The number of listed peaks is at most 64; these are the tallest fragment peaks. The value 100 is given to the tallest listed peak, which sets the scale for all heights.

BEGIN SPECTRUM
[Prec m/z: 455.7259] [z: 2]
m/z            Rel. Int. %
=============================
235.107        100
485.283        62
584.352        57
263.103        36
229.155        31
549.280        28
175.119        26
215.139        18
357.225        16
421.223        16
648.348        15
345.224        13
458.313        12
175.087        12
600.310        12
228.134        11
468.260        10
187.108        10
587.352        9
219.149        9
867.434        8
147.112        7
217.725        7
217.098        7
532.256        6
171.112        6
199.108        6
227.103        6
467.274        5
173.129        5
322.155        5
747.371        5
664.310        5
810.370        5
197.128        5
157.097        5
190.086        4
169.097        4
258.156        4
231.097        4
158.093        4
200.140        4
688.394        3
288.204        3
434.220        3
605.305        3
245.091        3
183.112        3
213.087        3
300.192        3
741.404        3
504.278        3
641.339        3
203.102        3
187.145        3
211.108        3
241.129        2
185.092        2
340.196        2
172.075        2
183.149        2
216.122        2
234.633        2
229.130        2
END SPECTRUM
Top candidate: DFVQVM(ox)R, 0.99
Mods: oxidation on M6 | Molecular formula: C39H63N11O12S | Intensity explained: 56% | Backbone bonds with an ion: 5 of 6 | Protein match: DNA-dependent protein kinase catalytic subunit (PRKDC, P78527) | Protein positions: 2419-2425 | Precursor neutral mass: 909.437 Da | Order not fixed by the main ion series: D1-F2
Matched peaks: 235.107 -> a2 | 485.283 -> y4-CH4SO | 584.352 -> y5-CH4SO | 263.103 -> b2 | 549.280 -> y4 | 175.119 -> y1 | 357.225 -> y3-CH4SO | 421.223 -> y3 | 648.348 -> y5 | 532.256 -> y4-NH3 | 322.155 -> y2 | 258.156 -> y2-CH4SO | 158.093 -> y1-NH3 | 245.091 -> b2-H2O

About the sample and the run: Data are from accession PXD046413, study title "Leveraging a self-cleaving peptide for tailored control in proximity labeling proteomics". Taxonomy: Homo sapiens. Recorded for this sample: material: cells; extract: streptavidin pull-down of biotinylated proteins. The digestion used trypsin. Which instrument? Q Exactive HF. Peaks come from MaxQuant's processed lists, in which most multiply charged fragments are given as 1+.